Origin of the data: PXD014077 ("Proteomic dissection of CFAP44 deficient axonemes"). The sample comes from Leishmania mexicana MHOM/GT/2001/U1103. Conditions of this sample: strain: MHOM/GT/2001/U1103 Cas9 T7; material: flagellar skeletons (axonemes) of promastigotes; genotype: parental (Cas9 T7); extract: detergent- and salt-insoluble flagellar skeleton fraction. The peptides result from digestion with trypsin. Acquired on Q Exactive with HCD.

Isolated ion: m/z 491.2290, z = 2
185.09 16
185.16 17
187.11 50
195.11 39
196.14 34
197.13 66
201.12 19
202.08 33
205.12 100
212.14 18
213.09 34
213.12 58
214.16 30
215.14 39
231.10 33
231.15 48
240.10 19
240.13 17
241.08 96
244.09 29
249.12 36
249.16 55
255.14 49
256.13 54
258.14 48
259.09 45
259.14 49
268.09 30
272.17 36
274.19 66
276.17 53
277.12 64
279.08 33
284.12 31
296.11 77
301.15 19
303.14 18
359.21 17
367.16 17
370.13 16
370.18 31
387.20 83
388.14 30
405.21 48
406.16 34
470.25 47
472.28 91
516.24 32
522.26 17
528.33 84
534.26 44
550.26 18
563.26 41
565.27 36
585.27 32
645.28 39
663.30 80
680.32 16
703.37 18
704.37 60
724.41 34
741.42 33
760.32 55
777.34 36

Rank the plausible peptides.
KFEEENSV, confident

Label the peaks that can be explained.
y2+ at 205.12; b2+ at 276.17; b3+ at 405.21; b4+ at 534.26; b5+ at 663.30; b6+ at 777.34; y2-H2O+ at 187.11; y3-H2O+ at 301.15; b2-NH3+ at 259.14; b3-H2O+ at 387.20; b4-H2O+ at 516.24; b5-H2O+ at 645.28; b6-NH3+ at 760.32; EEE-H2O internal at 370.13; EEE internal at 388.14; FEE internal at 406.16

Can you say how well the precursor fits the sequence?
Theoretical m/z 491.2298; mass error -1.7 ppm.

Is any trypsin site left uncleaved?
1 found, after K1.

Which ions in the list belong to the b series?
b2, b3, b4, b5 and b6.

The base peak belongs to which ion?
The annotation at m/z 205.12 is y2+, which stands for the last 2 residues (SV), charge 1+.